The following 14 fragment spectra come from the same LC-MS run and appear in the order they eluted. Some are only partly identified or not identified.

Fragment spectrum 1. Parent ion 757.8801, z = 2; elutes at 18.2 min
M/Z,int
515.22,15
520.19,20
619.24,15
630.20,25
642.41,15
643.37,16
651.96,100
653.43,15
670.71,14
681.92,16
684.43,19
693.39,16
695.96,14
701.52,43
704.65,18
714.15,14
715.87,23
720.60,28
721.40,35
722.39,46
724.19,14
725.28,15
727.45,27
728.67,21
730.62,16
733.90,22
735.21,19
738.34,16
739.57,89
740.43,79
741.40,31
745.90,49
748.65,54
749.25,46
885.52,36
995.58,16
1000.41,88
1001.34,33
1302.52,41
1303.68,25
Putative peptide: IVSSKDYCVTANSK - almost certain
Marked peaks: 520.19 y5; 619.24 y6 +V; 722.39 y7 +C; 885.52 y8 +Y; 1000.41 y9 +D; 1302.52 y12 +SSK; 651.96 y12^2+; 701.52 y13^2+ +V; 515.22 b5; 630.20 b6 +D; 995.58 b9 +YCV; 748.65 precursor-18^2+; 1001.34 y9 iso1; 1303.68 y12 iso1

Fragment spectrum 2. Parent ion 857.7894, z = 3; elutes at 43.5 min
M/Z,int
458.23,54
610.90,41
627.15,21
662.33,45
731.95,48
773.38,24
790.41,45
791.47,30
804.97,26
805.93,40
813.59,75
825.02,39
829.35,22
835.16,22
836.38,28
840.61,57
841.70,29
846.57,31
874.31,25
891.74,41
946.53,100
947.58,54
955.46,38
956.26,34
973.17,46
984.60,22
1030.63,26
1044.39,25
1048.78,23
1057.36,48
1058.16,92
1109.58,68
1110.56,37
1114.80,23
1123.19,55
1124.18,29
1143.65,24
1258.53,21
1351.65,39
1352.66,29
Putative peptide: VGAVNADKHQSLGGQYGVQGFPTIK - highly likely
Marked peaks: 458.23 y4; 662.33 y6 +GF; 790.41 y7 +Q; 946.53 y9 +GV; 1109.58 y10 +Y; 1351.65 y13 +GGQ; 840.61 y16^2+ +QSL; 973.17 y18^2+ +KH; 1030.63 y19^2+ +D; 1123.19 y21^2+ +NA; 805.93 y23^3+ +AV; 825.02 y24^3+ +G; 627.15 b7; 610.90 b12^2+; 731.95 b15^2+ +GGQ; 813.59 b16^2+ +Y; 891.74 b18^2+ +GV; 955.46 b19^2+ +Q; 1057.36 b21^2+ +GF; 773.38 y7-17; 947.58 y9 iso1; 1110.56 y10 iso1; 1352.66 y13 iso1

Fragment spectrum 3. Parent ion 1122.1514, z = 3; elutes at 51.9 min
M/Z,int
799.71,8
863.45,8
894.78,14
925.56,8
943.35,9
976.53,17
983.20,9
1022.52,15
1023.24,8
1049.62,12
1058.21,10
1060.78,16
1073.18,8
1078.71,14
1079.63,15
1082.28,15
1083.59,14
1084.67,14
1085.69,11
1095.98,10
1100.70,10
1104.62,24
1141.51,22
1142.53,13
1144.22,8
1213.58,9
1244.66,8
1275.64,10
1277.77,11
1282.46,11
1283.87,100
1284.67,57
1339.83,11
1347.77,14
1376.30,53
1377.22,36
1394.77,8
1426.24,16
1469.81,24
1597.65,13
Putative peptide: IALESVGQPEEQMESGNC(+57.02)SGGDDDWTHLSSK at M+1 - less likely; or IALESVGQPEEQ(+0.98)MESGNC(+57.02)SGGDDDWTHLSSK - less likely; or IALESVGQ(+0.98)PEEQMESGNC(+57.02)SGGDDDWTHLSSK - less likely; or IALESVGQPEEQMESGN(+0.98)C(+57.02)SGGDDDWTHLSSK - less likely
Marked peaks, assuming the first: 976.53 y18^2+; 1283.87 y23^2+; 1347.77 y24^2+ +Q; 1376.30 y25^2+ +G; 1060.78 y29^3+; 1244.66 b24-18^2+

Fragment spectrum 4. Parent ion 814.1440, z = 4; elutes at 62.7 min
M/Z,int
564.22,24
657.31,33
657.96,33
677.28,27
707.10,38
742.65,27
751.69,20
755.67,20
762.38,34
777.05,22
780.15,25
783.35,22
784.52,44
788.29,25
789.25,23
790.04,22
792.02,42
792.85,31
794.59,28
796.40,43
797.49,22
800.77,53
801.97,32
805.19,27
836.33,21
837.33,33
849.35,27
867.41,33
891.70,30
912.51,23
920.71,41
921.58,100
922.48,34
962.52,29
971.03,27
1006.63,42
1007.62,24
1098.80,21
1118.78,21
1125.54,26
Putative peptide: VSVQLEASPAFLAVPEKEQETYC(+57.02)IC(+57.02)GN(+0.98)GR - about even
Marked peaks: 564.22 y5; 677.28 y6 +I; 837.33 y7 +C(+57.02); 921.58 y15^2+; 971.03 y16^2+ +V; 1006.63 y17^2+ +A; 707.10 b14^2+; 755.67 b15^2+ +P; 912.51 y15-18^2+; 796.40 b8-18; 1118.78 b21-18^2+; 797.49 b8-18 iso1

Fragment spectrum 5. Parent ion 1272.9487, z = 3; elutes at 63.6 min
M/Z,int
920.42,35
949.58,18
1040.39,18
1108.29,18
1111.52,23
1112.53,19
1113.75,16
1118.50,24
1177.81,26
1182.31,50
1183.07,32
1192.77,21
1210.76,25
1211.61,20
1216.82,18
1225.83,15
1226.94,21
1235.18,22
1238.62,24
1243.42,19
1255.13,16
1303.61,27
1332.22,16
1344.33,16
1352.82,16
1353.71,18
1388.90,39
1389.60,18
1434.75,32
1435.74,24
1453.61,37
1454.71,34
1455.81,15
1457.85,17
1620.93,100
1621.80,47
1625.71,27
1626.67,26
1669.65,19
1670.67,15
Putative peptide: TAIYQPQTHPQPAPYGHC(+57.02)VTDSGVVYSVGMQ(+0.98)WLK - more likely than not; or TAIYQPQTHPQPAPYGHC(+57.02)VTDSGVVYSVGMQWLK at M+1 - less likely
Marked peaks, assuming the first: 949.58 y8; 1192.77 y21^2+; 1388.90 y25^2+; 1457.85 y26^2+ +H; 1620.93 y29^2+ +PQT; 1040.39 b9; 1182.31 b21^2+; 1225.83 b22^2+ +S; 1303.61 b24^2+ +GV; 1434.75 b26^2+ +VY; 1344.33 b25-18^2+

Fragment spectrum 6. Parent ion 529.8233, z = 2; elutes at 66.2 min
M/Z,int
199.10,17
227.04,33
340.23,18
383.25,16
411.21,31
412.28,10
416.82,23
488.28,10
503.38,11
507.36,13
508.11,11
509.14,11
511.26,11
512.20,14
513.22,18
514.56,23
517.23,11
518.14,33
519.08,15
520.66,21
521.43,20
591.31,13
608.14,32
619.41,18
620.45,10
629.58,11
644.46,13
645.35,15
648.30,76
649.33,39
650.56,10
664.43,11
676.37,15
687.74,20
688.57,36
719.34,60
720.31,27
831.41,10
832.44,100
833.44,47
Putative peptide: LLLAGCSLLR - almost certain
Marked peaks: 488.28 y4; 591.31 y5 +C; 648.30 y6 +G; 719.34 y7 +A; 832.44 y8 +L; 416.82 y8^2+; 227.04 b2 +LL; 340.23 b3 +L; 411.21 b4 +A; 199.10 a2; 383.25 a4 or y3-18; 520.66 precursor-18^2+; 412.28 b4 iso1; 649.33 y6 iso1; 720.31 y7 iso1; 833.44 y8 iso1

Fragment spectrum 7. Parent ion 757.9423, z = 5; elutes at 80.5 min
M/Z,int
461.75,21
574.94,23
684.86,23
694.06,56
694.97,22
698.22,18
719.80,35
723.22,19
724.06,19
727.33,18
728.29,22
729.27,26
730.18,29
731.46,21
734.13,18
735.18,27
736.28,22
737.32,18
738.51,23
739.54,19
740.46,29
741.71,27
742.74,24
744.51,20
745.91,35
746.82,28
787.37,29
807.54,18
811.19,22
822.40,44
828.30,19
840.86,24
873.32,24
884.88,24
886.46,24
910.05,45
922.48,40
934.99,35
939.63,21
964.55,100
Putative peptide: DASSYLMMEHVSGALSDLSFGEAPAAPQPSMSSEER at M+1 - about even
Marked peaks: 922.48 y8; 694.06 y13^2+; 822.40 y16^2+ +GEA; 939.63 y18^2+ +SF

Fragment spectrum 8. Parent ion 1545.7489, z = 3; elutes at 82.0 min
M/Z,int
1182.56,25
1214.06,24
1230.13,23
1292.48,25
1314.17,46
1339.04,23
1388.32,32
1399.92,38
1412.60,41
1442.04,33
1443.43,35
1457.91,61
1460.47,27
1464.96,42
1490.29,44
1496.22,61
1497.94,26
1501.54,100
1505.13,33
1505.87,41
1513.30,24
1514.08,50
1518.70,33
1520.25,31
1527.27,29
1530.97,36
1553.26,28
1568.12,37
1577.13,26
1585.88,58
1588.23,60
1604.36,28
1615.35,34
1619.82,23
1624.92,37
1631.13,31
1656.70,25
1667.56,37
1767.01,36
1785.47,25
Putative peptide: no reliable match

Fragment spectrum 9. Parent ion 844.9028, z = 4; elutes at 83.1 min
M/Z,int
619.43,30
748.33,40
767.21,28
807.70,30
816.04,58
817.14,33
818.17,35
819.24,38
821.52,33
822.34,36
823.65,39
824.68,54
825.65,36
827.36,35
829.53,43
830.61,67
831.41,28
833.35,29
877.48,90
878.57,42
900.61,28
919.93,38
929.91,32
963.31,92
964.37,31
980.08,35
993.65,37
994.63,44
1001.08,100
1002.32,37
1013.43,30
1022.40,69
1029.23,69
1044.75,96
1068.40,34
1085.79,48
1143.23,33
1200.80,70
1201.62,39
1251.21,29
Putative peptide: AFKTEWEALELTDHQWALDDVEEELMAR at M+1 - highly likely
Marked peaks: 619.43 y5; 748.33 y6 +E; 877.48 y7 +E; 963.31 b8; 900.61 b15^2+; 993.65 b16^2+ +W; 1143.23 b19^2+ +ALD; 1200.80 b20^2+ +D; 1029.23 b17^2+ or y17^2+; 1085.79 b18^2+ or y18^2+; 878.57 y7 iso1; 964.37 b8 iso1

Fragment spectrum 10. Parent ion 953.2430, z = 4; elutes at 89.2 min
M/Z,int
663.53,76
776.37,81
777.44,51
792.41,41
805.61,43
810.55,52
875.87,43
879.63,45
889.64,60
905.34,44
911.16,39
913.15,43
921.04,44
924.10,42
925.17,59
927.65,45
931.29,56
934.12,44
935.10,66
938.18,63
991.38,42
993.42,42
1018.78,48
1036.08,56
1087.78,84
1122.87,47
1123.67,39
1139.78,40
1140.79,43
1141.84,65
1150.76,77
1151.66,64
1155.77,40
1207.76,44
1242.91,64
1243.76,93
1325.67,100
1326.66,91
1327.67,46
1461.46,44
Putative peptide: VAADTFTALKNPNAMLVNLEEGLAPTYQDVLYQAK at M+1 - about even
Marked peaks: 1325.67 y11; 1018.78 b10; 879.63 b17^2+; 993.42 b19^2+ +NL; 1150.76 b22^2+ +EEG; 1242.91 b24^2+ +LA; 1326.66 y11 iso1

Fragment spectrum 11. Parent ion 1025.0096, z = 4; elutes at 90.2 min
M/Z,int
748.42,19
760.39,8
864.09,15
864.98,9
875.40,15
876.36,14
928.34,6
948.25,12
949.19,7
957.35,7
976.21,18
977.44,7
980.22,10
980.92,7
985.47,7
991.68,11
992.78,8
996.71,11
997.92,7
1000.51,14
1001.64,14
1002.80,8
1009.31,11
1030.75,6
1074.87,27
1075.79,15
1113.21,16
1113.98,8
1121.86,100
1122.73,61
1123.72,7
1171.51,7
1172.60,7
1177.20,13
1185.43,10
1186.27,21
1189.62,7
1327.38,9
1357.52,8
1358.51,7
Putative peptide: ALEAFDLDPAQWGVNVQPYSGSPANLAAYTALLQPHDR at M+1 - less likely; or ALEAFDLDPAQWGVNVQPYSGSPAN(+0.98)LAAYTALLQPHDR - less likely; or ALEAFDLDPAQWGVNVQPYSGSPANLAAYTALLQ(+0.98)PHDR - less likely; or ALEAFDLDPAQWGVNVQ(+0.98)PYSGSPANLAAYTALLQPHDR - less likely
Marked peaks, assuming the first: 948.25 y18^2+; 991.68 y19^2+ +S; 1121.86 y21^2+ +PY; 1185.43 y22^2+ +Q; 1074.87 y30^3+; 760.39 b7; 875.40 b8 +D; 1171.51 b11 +PAQ; 1357.52 b12 +W; 864.09 b16^2+; 748.42 y6-17 or y21^3+; 1358.51 b12 iso1

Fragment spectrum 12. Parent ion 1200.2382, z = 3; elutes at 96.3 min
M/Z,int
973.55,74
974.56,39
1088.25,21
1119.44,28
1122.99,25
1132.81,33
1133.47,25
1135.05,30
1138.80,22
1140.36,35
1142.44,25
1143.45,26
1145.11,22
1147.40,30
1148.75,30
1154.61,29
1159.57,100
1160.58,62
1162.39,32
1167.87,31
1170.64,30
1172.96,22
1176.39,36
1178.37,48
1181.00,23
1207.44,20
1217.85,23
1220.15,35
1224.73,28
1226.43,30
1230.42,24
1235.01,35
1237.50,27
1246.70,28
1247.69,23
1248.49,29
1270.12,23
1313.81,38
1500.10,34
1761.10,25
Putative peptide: TSEYHDIMYPAWTFWEGGPAVWPLYPTGLGR at M+1 - highly likely
Marked peaks: 973.55 y9; 1159.57 y10 +W; 1181.00 y21^2+; 1140.36 b9; 1237.50 b10 +P; 1135.05 b19^2+; 1170.64 b20^2+ +A; 1220.15 b21^2+ +V; 1500.10 b25^2+; 974.56 y9 iso1; 1160.58 y10 iso1

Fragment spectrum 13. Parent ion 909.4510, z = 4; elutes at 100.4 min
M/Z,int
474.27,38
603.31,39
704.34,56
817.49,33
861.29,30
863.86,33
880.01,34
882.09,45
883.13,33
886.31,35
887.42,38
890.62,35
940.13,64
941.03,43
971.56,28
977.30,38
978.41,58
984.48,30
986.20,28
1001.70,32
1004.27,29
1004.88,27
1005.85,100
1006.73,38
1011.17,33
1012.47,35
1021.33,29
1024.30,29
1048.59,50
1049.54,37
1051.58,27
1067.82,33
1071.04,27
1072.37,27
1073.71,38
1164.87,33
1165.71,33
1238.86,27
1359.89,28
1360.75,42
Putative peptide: LVLLNMPGPPKNSEGDENYMEFLEVLTEGLER at M+1 - more likely than not; or LVLLNMPGPPKN(+0.98)SEGDENYMEFLEVLTEGLER - less likely; or LVLLN(+0.98)MPGPPKNSEGDENYMEFLEVLTEGLER - less likely
Either deamidation, or the instrument picked a heavier isotope.
Marked peaks, assuming the first: 474.27 y4; 603.31 y5 +E; 704.34 y6 +T; 817.49 y7 +L; 986.20 y16^2+; 1072.37 y18^2+ +GD; 984.48 y26^3+; 1164.87 b21^2+; 1238.86 b22^2+ +F; 1359.89 b24^2+ +LE

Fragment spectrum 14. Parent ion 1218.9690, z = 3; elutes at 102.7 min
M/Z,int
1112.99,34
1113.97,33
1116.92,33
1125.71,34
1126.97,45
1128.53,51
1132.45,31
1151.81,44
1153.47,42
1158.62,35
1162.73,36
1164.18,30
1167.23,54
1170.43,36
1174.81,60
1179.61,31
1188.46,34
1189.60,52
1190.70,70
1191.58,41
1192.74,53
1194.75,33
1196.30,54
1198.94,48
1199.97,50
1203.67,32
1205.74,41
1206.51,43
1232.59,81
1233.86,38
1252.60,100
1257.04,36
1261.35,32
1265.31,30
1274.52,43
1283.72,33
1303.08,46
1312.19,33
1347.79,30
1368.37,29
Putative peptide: no confident match

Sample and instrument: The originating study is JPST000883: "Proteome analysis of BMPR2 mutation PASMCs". Sample organism: Mus musculus. Experimental condition: material: pulmonary artery smooth muscle cells; treatment: hypoxia. Protease: trypsin. Instrument = Orbitrap Fusion ETD. Fragment tolerance: 0.5 m/z.